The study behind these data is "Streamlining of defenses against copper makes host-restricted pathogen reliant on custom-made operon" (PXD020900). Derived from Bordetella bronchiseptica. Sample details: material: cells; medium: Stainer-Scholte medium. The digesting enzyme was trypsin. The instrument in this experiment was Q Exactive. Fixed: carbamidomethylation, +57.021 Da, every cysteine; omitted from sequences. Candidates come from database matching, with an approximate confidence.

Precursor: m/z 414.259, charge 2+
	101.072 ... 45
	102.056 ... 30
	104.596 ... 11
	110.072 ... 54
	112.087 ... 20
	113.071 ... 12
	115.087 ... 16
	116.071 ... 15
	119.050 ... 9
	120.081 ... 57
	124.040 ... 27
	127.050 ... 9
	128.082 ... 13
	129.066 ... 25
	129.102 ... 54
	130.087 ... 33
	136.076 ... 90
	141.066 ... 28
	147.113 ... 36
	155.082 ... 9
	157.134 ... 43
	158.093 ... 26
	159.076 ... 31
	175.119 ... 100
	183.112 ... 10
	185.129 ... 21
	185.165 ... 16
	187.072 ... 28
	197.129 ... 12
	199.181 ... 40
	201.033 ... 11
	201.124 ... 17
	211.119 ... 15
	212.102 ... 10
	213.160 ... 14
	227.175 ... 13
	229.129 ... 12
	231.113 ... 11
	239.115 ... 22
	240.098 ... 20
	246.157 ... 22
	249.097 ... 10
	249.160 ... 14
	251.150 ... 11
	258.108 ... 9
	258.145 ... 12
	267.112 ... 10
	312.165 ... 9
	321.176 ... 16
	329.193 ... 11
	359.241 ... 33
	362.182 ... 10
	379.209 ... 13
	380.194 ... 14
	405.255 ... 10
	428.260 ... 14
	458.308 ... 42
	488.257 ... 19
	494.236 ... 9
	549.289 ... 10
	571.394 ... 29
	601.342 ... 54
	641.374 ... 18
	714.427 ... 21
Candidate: ILLQNAR
Posterior probability: 0.85
Lower-ranked matches: QQIVIAR 0.10
Different peptides fit this precursor.
Modifications: none
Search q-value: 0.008
Protein: N-acetyltransferase YedL (L490_0141, A0ABR4RLJ6)
Assignments under the best match: 101.072 = imm(Q) | 112.087 = imm(R-NH3) | 158.093 = y_1-NH3 | 175.119 = y_1 | 199.181 = a_2 | 227.175 = b_2 | 229.129 = y_2-NH3 | 246.157 = y_2 | 405.255 = parent-H2O^2+ | 488.257 = y_4 | 601.342 = y_5 | 714.427 = y_6